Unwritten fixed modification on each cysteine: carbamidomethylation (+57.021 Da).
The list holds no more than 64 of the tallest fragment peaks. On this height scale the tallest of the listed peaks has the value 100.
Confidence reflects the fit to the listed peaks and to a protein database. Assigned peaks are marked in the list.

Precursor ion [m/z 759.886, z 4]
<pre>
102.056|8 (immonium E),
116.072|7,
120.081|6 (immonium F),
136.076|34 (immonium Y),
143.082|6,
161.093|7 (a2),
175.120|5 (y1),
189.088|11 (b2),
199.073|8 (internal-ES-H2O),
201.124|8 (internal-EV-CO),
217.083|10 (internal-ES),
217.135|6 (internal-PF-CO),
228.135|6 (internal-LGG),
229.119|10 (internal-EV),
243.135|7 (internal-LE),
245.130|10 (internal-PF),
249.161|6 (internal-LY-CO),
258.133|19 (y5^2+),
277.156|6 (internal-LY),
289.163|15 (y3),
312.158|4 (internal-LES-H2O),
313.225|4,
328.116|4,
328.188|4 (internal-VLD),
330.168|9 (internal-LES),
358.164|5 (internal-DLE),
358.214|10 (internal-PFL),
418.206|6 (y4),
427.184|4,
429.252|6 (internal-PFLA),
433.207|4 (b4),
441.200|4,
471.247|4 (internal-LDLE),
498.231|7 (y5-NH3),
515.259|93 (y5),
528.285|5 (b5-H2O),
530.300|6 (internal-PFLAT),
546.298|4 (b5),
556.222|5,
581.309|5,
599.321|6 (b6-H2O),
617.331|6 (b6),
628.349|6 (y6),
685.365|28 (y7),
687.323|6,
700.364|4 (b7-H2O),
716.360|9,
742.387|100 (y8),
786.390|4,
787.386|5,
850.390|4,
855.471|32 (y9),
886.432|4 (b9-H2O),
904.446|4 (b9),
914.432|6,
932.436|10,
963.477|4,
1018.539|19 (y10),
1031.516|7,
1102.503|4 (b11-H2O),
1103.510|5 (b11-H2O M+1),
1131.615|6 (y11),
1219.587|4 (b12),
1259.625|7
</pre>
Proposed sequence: STPFLATGESEVLDLESELYLGGLPEGGR
Est. probability: 99%
PTMs: none
Intensity explained: 85%
Bonds covered: 16 of 28
Measured neutral mass: 3035.515 Da
Order not fixed by the main ion series: S1-T2, P3-F4, T7-E9, S10-V12, L13-E18

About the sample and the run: Species listed for the study: Mus musculus and Rattus norvegicus. Cleavage enzyme: trypsin. The experiment used HCD for fragmentation.